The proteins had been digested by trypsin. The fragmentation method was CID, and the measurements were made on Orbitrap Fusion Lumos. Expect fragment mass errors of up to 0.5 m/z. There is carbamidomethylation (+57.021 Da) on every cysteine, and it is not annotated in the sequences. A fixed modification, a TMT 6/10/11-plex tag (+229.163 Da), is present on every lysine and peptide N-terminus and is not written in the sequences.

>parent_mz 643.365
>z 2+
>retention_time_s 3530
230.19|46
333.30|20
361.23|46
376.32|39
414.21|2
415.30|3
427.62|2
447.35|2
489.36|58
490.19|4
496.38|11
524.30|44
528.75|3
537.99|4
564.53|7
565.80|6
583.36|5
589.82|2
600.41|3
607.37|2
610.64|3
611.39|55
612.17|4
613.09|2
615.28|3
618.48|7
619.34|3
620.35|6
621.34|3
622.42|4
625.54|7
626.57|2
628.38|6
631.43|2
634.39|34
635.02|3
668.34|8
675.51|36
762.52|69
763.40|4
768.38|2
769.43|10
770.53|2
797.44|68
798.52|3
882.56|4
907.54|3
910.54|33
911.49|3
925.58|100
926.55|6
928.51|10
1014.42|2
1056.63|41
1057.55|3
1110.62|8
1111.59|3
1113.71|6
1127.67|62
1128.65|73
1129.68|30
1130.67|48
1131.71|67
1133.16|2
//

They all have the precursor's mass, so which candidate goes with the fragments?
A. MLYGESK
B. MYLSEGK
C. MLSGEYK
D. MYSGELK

D = MYSGELK.

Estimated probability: 99%
Fragment assignments:
m/z 376.32: y1
m/z 489.36: y2
m/z 618.48: y3
m/z 675.51: y4
m/z 762.52: y5
m/z 925.58: y6
m/z 361.23: b1
m/z 524.30: b2
m/z 611.39: b3
m/z 668.34: b4
m/z 797.44: b5
m/z 910.54: b6
m/z 600.41: y3-H2O
m/z 907.54: y6-H2O
m/z 333.30: a1
m/z 496.38: a2
m/z 583.36: a3
m/z 769.43: a5
m/z 882.56: a6
m/z 634.39: parent-H2O²⁺
m/z 490.19: y2 iso1
m/z 619.34: y3 iso1
m/z 763.40: y5 iso1
m/z 798.52: b5 iso1
m/z 911.49: b6 iso1
m/z 926.55: y6 iso1